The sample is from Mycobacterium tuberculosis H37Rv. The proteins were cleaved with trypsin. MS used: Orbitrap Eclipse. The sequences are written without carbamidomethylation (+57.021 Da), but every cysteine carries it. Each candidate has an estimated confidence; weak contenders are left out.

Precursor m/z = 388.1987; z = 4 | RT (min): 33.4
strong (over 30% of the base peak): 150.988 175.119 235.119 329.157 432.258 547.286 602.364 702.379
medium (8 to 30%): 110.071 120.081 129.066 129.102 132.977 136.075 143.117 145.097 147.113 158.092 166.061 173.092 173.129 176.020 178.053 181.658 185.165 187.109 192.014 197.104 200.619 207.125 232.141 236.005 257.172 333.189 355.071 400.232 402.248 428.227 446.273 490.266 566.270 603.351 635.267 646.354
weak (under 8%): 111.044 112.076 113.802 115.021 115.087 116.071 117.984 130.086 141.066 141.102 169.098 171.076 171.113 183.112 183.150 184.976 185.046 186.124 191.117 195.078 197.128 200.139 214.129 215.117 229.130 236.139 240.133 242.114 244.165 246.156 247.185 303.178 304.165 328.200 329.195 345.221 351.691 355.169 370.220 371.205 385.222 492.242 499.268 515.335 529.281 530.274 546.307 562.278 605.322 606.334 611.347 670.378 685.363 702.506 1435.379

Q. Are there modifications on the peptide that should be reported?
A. No, none.

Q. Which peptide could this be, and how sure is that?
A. GRDVADPHPISTER
Confidence in the match: secure, 99%

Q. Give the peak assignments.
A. 110.071 (Imm-H) | 158.092 (y1-NH3) | 175.119 (y1) | 197.104 (b2-NH3) | 214.129 (b2) | 304.165 (y2) | 329.157 (b3) | 351.691 (y6++) | 371.205 (internal-RDV) | 400.232 (a4) | 428.227 (b4) | 492.242 (y4) | 499.268 (b5) | 605.322 (y5) | 685.363 (y6-NH3) | 702.379 (y6)

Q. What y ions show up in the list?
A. y1, y2, y4, y5 and y6.